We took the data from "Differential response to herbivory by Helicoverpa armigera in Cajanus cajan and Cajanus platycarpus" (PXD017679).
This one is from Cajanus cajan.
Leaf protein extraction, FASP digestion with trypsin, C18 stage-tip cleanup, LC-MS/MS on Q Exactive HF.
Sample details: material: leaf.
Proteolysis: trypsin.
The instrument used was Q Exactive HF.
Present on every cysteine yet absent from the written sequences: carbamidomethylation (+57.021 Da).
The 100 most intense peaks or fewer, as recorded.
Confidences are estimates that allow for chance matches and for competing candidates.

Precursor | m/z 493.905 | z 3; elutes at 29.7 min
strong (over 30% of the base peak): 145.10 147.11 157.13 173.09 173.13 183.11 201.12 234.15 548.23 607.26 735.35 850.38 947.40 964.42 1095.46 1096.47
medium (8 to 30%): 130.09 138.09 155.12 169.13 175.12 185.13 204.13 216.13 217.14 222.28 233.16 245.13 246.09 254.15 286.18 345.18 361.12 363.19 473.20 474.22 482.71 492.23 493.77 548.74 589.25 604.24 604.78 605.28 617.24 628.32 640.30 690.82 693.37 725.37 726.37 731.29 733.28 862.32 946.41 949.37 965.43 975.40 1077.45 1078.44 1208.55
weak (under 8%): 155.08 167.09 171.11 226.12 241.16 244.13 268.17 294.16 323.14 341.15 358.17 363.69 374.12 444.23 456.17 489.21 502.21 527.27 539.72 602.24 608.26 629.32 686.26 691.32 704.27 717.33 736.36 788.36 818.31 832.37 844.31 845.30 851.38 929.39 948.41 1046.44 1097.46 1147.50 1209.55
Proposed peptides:
  VTAIMNDKDEESK, probability 0.99
Molecular formula: C60H102N16O25S; Monoisotopic mass: 1478.6923 Da; Cleavages seen: 12 of 12; Precursor neutral mass: 1478.693 Da; Order taken from the database: none
Ion assignments: 130.09 [y1-17], 147.11 [y1], 157.13 [int AI-28], 173.09 [y3-18^2+], 173.13 [a2], 183.11 [b2-18], 185.13 [int AI], 201.12 [b2], 216.13 [y2-18], 217.14 [int IM-28], 234.15 [y2], 244.13 [int DK], 245.13 [int IM], 246.09 [int MN], 254.15 [b3-18], 268.17 [int TAI-18], 286.18 [int TAI], 345.18 [y3-18], 358.17 [int NDK], 361.12 [int MND], 363.19 [y3], 374.12 [int DEE], 473.20 [int NDKD], 474.22 [y4-18], 482.71 [y8^2+], 489.21 [int MNDK], 492.23 [y4], 502.21 [int KDEE], 539.72 [y9-17^2+], 548.23 [y9^2+], 548.74 [y9^2+ M+1], 589.25 [y5-18], 604.78 [y10^2+], 605.28 [y10^2+ M+1], 607.26 [y5], 608.26 [y5 M+1], 640.30 [y11^2+], 690.82 [y12^2+], 691.32 [y12^2+ M+1], 735.35 [y6], 736.36 [y6 M+1], 832.37 [y7-18], 850.38 [y7], 851.38 [y7 M+1], 946.41 [y8-18], 947.40 [y8-17], 948.41 [y8-17 M+1], 964.42 [y8], 965.43 [y8 M+1], 1077.45 [y9-18], 1078.44 [y9-17], 1095.46 [y9], 1096.47 [y9 M+1], 1097.46 [y9 M+2], 1208.55 [y10], 1209.55 [y10 M+1]